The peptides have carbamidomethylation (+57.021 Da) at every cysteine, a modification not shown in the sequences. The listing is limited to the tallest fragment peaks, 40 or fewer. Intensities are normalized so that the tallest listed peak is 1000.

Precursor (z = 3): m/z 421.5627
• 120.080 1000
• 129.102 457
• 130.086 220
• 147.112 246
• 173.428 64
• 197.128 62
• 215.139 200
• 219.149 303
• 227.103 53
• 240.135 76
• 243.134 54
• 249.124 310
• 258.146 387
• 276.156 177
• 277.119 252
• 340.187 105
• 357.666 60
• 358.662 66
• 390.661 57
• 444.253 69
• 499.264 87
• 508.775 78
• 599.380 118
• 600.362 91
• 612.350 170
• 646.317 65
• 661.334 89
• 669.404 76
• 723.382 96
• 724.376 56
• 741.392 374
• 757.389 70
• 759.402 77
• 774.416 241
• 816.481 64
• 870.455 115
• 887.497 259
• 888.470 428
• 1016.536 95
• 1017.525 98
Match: VFEIIRNDEK
Probability: 99%
Molecular formula: C56H91N15O18
Monoisotopic mass: 1261.6667 Da
Error: -0.3 ppm
Bond coverage: 6 of 9
Protein match: UDP-N-acetylglucosamine--N-acetylmuramyl-(pentapeptide) pyrophosphoryl-undecaprenol N-acetylglucosamine transferase (murG, Q8R5N5)
Neutral mass: 1261.666 Da
Order not fixed by the main ion series: V1-F2, R6-D8
What each peak is: 120.080 -> imm. F, 129.102 -> y1-H2O, 130.086 -> y1-NH3, 147.112 -> y1, 215.139 -> internal-EI-CO, 219.149 -> a2, 243.134 -> internal-EI, 249.124 -> internal-FE-CO, 258.146 -> y2-H2O, 276.156 -> y2, 277.119 -> internal-FE, 444.253 -> y7^2, 499.264 -> internal-IRND, 508.775 -> y8^2, 661.334 -> y5, 757.389 -> y6-NH3, 774.416 -> y6, 887.497 -> y7, 1016.536 -> y8

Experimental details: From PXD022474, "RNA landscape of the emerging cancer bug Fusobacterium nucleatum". The sample is from Fusobacterium nucleatum subsp. nucleatum ATCC 23726. Experimental condition: strain: ATCC 23726. Digested with trypsin. Acquisition details: instrument Orbitrap Fusion, fragmentation HCD.